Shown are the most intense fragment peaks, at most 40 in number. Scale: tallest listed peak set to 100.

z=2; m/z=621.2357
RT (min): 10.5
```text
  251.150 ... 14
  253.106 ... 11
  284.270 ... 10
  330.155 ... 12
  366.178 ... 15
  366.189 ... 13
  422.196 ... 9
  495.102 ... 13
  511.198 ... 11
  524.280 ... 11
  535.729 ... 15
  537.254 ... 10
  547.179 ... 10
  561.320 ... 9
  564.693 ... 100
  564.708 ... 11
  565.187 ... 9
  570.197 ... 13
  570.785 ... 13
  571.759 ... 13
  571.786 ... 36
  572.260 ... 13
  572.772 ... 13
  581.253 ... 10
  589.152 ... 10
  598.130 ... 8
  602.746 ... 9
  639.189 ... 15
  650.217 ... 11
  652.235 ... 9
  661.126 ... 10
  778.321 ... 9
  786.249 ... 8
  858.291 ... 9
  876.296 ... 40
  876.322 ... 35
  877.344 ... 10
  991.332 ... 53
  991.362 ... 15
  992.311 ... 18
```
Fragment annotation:
- y6, 876.296
- y7 +D, 991.332
- y8(2+) +H, 564.693
- b2 +IH, 251.150
- b3 +D, 366.178
- y6-18, 858.291
Sequences that fit:
* IHDPY(ph)DC(cam)NK	fairly confident, 90%
Mods: phosphorylation on Y5 and carbamidomethylation on C7
Monoisotopic mass: 1240.4584 Da
Precursor error: -1.2 ppm
Explained intensity: 35%
Bonds covered: 3 of 8
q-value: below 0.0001
Species: Homo sapiens
Observed mass: 1240.457 Da
Residues the ladder does not order: P4-K9

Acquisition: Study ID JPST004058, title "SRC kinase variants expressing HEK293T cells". The origin of the sample is Homo sapiens. Conditions of this sample: strain: HEK293T; material: cell lysate; extract: TiO2 phosphopeptide enrichment. Digestion protease: trypsin.